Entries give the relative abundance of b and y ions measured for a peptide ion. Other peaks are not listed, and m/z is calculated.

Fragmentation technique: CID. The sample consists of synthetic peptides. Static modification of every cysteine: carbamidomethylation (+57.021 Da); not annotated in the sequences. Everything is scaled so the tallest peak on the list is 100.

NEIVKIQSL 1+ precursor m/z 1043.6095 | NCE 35
357.177; I=32 = b3
456.245; I=28 = b4
460.277; I=1 = y4
584.340; I=12 = b5
588.372; I=28 = y5
687.440; I=18 = y6
697.424; I=100 = b6
800.524; I=8 = y7
825.483; I=52 = b7
912.515; I=37 = b8
929.567; I=2 = y8

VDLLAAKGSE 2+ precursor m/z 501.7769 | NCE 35
148.060; I=2 = y1
215.103; I=9 = b2
292.114; I=3 = y3
328.187; I=30 = b3
394.729; I=23 = y8 2+
420.209; I=15 = y4
428.250; I=2 = b9 2+
441.271; I=26 = b4
491.246; I=33 = y5
512.308; I=11 = b5
562.283; I=100 = y6
583.345; I=10 = b6
675.367; I=40 = y7
711.440; I=7 = b7
768.461; I=2 = b8
788.451; I=27 = y8
855.493; I=14 = b9
903.478; I=4 = y9

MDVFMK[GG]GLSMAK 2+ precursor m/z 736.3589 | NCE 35
218.150; I=4 = y2
247.075; I=14 = b2
346.143; I=28 = b3
349.190; I=17 = y3
424.737; I=2 = y7 2+
433.699; I=1 = b6 2+
436.222; I=48 = y4
490.257; I=10 = y8 2+
493.212; I=14 = b4
518.751; I=1 = b8 2+
549.307; I=13 = y5
562.267; I=1 = b9 2+
563.791; I=39 = y9 2+
606.328; I=100 = y6
613.325; I=53 = y10 2+
624.252; I=15 = b5
627.788; I=2 = b10 2+
663.306; I=3 = b11 2+
670.839; I=29 = y11 2+
848.466; I=63 = y7
866.390; I=43 = b6
923.411; I=5 = b7
979.506; I=53 = y8
1036.495; I=29 = b8
1123.527; I=11 = b9
1126.575; I=49 = y9
1225.643; I=3 = y10
1254.568; I=9 = b10
1325.605; I=13 = b11
1340.670; I=2 = y11

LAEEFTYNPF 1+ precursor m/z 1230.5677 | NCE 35
377.182; I=7 = y3
443.214; I=7 = b4
540.245; I=7 = y4
590.282; I=14 = b5
641.293; I=14 = y5
691.330; I=21 = b6
788.361; I=25 = y6
854.393; I=46 = b7
917.404; I=7 = y7
968.436; I=100 = b8
1065.489; I=14 = b9

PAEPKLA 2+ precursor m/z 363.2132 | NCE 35
169.097; I=50 = b2
203.139; I=61 = y2
214.647; I=26 = y4 2+
262.147; I=11 = b5 2+
298.140; I=68 = b3
314.687; I=8 = y6 2+
318.689; I=100 = b6 2+
331.234; I=13 = y3
395.193; I=5 = b4
428.287; I=82 = y4
523.287; I=68 = b5
557.329; I=55 = y5
628.366; I=42 = y6
636.372; I=5 = b6

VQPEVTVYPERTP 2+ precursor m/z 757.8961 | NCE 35
228.134; I=3 = b2
373.219; I=2 = y3
553.298; I=5 = b5
599.315; I=24 = y5
644.333; I=100 = y11 2+
649.841; I=1 = b11 2+
654.346; I=3 = b6
700.364; I=16 = b12 2+
762.378; I=4 = y6
861.446; I=4 = y7
916.477; I=13 = b8
962.494; I=12 = y8
1061.563; I=2 = y9
1287.658; I=27 = y11
1298.674; I=2 = b11
1399.722; I=1 = b12

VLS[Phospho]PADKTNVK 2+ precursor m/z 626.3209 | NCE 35
213.160; I=12 = b2
246.181; I=1 = y2
295.187; I=2 = y5 2+
352.701; I=2 = y6 2+
360.224; I=6 = y3
380.158; I=44 = b3
388.219; I=4 = y7 2+
436.745; I=69 = y8 2+
446.712; I=4 = b8 2+
461.272; I=31 = y4
477.211; I=2 = b4
503.734; I=3 = b9 2+
520.245; I=64 = y9 2+
548.248; I=17 = b5
553.268; I=4 = b10 2+
589.367; I=47 = y5
663.275; I=23 = b6
704.394; I=16 = y6
775.431; I=6 = y7
791.370; I=5 = b7
872.484; I=100 = y8
892.418; I=4 = b8
1006.461; I=3 = b9
1039.482; I=8 = y9
1105.529; I=16 = b10

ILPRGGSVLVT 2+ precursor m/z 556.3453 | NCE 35
219.134; I=5 = y2
227.175; I=6 = b2
297.690; I=2 = b6 2+
332.218; I=1 = y3
390.740; I=3 = b8 2+
431.286; I=3 = y4
443.261; I=22 = y9 2+
447.282; I=20 = b9 2+
480.329; I=1 = b4
496.816; I=100 = b10 2+
518.318; I=1 = y5
537.351; I=12 = b5
575.340; I=2 = y6
780.473; I=8 = b8
885.515; I=17 = y9
893.557; I=23 = b9
992.625; I=4 = b10

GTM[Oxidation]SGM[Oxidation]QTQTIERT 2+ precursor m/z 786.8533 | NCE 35
276.167; I=26 = y2
306.112; I=3 = b3
393.144; I=4 = b4
405.209; I=83 = y3
450.165; I=3 = b5
518.293; I=50 = y4
562.274; I=1 = y9 2+
597.201; I=12 = b6
619.341; I=100 = y5
634.301; I=4 = y11 2+
707.819; I=67 = y12 2+
725.259; I=12 = b7
727.324; I=87 = b13 2+
747.400; I=53 = y6
758.343; I=6 = y13 2+
826.307; I=10 = b8
848.447; I=53 = y7
954.366; I=29 = b9
976.506; I=34 = y8
1055.413; I=14 = b10
1123.541; I=19 = y9
1168.497; I=36 = b11
1180.563; I=29 = y10
1267.595; I=42 = y11
1297.540; I=17 = b12

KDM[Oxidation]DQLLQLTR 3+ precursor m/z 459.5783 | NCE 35
175.119; I=3 = y1
259.158; I=9 = y4 2+
276.167; I=15 = y2
315.700; I=13 = y5 2+
317.629; I=4 = b5 2+
372.242; I=4 = y6 2+
374.171; I=22 = b6 2+
389.251; I=35 = y3
391.165; I=1 = b3
430.713; I=61 = b7 2+
494.742; I=22 = b8 2+
506.192; I=1 = b4
517.309; I=100 = y4
551.284; I=20 = b9 2+
601.808; I=7 = b10 2+
630.393; I=18 = y5
634.250; I=13 = b5
743.477; I=2 = y6
747.334; I=46 = b6
860.418; I=8 = b7

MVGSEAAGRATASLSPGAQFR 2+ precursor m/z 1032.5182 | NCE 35
504.212; I=4 = b5
516.251; I=4 = b11 2+
517.275; I=4 = y10 2+
521.283; I=11 = y4
578.305; I=7 = y5
595.285; I=7 = b13 2+
646.286; I=4 = b7
675.357; I=64 = y6
681.368; I=14 = y13 2+
695.343; I=4 = b15 2+
703.308; I=7 = b8
709.879; I=18 = y14 2+
743.870; I=7 = b16 2+
745.397; I=14 = y15 2+
762.389; I=50 = y7
772.380; I=4 = b17 2+
780.916; I=100 = y16 2+
807.899; I=4 = b18 2+
845.437; I=21 = y17 2+
859.409; I=29 = b9
871.928; I=18 = b19 2+
875.473; I=32 = y8
888.953; I=11 = y18 2+
917.464; I=36 = y19 2+
930.446; I=7 = b10
945.462; I=14 = b20 2+
962.505; I=46 = y9
966.998; I=46 = y20 2+
1033.542; I=4 = y10
1102.531; I=18 = b12
1134.590; I=43 = y11
1189.563; I=18 = b13
1205.627; I=71 = y12
1302.647; I=32 = b14
1361.728; I=36 = y13
1389.679; I=93 = b15
1543.753; I=18 = b17
1614.790; I=25 = b18
1742.849; I=4 = b19
1889.917; I=36 = b20

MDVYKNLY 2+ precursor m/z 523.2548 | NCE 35
182.081; I=37 = y1
247.075; I=1 = b2
295.165; I=14 = y2
376.176; I=5 = b6 2+
432.718; I=38 = b7 2+
457.735; I=2 = y7 2+
509.206; I=2 = b4
700.366; I=3 = y5
751.344; I=21 = b6
799.435; I=1 = y6
864.428; I=100 = b7
914.462; I=1 = y7

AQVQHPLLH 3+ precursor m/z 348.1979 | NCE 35
156.077; I=1 = y1
200.103; I=18 = b2
240.152; I=8 = y4 2+
282.648; I=1 = b5 2+
299.171; I=3 = b3
308.682; I=4 = y5 2+
372.711; I=6 = y6 2+
422.245; I=100 = y7 2+
479.298; I=5 = y4
486.275; I=4 = y8 2+
564.289; I=1 = b5
616.357; I=3 = y5

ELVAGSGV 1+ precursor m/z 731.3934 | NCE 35
243.134; I=4 = b2
262.140; I=5 = y3
319.161; I=8 = y4
342.202; I=12 = b3
390.198; I=100 = y5
413.239; I=30 = b4
470.261; I=23 = b5
489.267; I=48 = y6
557.293; I=88 = b6
602.351; I=7 = y7
614.314; I=50 = b7